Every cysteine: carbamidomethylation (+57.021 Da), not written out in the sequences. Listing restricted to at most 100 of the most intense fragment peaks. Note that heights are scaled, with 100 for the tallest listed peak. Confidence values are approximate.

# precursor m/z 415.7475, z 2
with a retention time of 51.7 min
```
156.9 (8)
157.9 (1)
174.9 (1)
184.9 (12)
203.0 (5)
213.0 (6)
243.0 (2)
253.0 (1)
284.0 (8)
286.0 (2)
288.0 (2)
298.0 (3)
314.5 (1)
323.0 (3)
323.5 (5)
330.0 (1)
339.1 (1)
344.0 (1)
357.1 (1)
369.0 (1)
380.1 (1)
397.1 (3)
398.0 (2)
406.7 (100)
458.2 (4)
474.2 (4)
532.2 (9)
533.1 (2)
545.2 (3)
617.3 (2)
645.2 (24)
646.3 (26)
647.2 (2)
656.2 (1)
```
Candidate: ALTAWIR [very high, 99%]
Modifications: none; Calculated mass: 829.4810 Da; Cleavages seen: 4 of 6; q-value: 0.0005; Measured neutral mass: 829.480 Da
Fragment assignments: parent-H2O++ = 406.7 | y5 = 646.3 | b2 = 184.9 | a2 or y1-H2O = 156.9 | y5++ = 323.5 | y3 = 474.2 | y4 = 545.2 | y2 = 288.0 | y5 13C = 647.2

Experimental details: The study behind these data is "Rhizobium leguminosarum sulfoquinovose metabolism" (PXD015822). Sample source (organism): Rhizobium cf. leguminosarum. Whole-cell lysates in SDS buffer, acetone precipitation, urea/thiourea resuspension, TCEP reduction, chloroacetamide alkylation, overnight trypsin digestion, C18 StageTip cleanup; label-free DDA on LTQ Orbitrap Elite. Conditions of this sample: material: whole cell lysate; treatment: sulfoquinovose. For digestion, trypsin was used. Tandem mass spectra were obtained on LTQ Orbitrap Elite by means of CID fragmentation. Fragments were measured at unit resolution, so match them within 0.5 m/z.